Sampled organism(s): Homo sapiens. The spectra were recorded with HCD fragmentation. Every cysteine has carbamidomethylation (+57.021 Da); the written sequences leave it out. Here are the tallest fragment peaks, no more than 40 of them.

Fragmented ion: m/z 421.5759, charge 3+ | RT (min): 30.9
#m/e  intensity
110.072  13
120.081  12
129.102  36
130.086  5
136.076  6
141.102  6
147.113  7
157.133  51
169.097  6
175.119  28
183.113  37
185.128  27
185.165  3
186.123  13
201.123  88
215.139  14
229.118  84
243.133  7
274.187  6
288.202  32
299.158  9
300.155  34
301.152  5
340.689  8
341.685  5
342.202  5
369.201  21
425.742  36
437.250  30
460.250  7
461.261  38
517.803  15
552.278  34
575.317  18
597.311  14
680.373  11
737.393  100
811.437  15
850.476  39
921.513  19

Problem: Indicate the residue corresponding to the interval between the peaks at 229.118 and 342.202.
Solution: Taking the difference yields 113.084, in agreement with leucine or isoleucine (L/I), residue mass 113.084.

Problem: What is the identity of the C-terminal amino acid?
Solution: Arginine, R.

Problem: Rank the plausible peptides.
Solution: LDLALGKDYVR, probability 0.99

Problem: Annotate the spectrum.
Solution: 737.393 (y6); 201.123 (a2); 229.118 (b2); 157.133 (internal LA-CO); 850.476 (y7); 461.261 (y8²⁺); 425.742 (y7²⁺); 300.155 (internal DLA); 552.278 (y4); 437.250 (y3); 175.119 (y1); 185.128 (internal LA); 369.201 (y6²⁺); 921.513 (y8); 575.317 (y10²⁺); 517.803 (y9²⁺); 186.123 (internal GK); 680.373 (y5); 340.689 (y5²⁺); 136.076 (immonium Y); 274.187 (y2); 342.202 (b3); 301.152 (internal GKD)